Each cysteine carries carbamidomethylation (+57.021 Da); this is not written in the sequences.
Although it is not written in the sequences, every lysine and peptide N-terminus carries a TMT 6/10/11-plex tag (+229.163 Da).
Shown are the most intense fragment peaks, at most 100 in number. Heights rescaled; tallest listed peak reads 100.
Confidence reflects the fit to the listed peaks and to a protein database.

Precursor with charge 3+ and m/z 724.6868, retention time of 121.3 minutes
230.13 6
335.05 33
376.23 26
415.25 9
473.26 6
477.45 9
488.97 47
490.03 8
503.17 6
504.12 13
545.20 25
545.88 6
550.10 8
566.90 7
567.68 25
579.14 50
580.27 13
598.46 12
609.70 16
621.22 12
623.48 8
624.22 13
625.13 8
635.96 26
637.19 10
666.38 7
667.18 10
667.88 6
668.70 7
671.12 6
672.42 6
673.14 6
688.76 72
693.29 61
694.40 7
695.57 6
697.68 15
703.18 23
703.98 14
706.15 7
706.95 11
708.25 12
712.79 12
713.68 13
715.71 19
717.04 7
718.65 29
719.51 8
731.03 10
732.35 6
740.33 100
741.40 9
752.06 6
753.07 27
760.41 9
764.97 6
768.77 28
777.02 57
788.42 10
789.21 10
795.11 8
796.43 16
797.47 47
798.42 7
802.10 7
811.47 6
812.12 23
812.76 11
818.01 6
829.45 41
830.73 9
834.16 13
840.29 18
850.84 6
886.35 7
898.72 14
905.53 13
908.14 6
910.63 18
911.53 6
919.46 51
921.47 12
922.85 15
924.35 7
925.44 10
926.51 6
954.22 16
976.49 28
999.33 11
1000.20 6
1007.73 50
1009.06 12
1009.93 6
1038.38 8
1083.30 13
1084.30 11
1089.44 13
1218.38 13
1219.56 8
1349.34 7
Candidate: TSAPSGVFLENM[Oxidation]GGPFCR
Probability: 0.99
Modified residues: oxidation on M12
Chemical formula: C91[13C]4H147N24[15N]O29S2
Monoisotopic mass: 2171.0343 Da
Precursor error: +2.0 ppm
Explained intensity: 45%
Bond coverage: 12 of 17
Precursor neutral mass: 2171.039 Da
Order not shown by the fragments: S2-S5, G6-V7, P15-F16
Explained peaks:
335.05	y2
488.97	b3 or b8^2+
545.20	b9^2+
579.14	y4
580.27	y4 M+1
609.70	b10^2+
667.18	b11^2+
672.42	y11^2+
673.14	b5
693.29	y6
694.40	y6 M+1
718.65	precursor-H2O^3+
740.33	b12^2+
768.77	b13^2+
788.42	b14-H2O^2+
797.47	b14^2+
811.47	b7-H2O
829.45	b7
840.29	y7
919.46	b16^2+
921.47	y17^2+
954.22	y8
976.49	b8
999.33	b17^2+
1083.30	y9
1084.30	y9 M+1
1089.44	b9
1218.38	b10
1219.56	b10 M+1

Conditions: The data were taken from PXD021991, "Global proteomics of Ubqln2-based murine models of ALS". The study's record names Homo sapiens and Mus musculus. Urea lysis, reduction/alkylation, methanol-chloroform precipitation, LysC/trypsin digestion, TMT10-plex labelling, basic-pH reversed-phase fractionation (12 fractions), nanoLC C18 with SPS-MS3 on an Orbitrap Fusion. Experimental condition: material: hippocampus; tmt channels: Ubqln2 knockout and wild type littermates mixed; method: TMT10-plex SPS-MS3, Orbitrap Fusion; fraction: 11. The peptides come from proteins digested with trypsin. Note that fragmentation was by CID. Fragment m/z values are accurate only to about 0.5.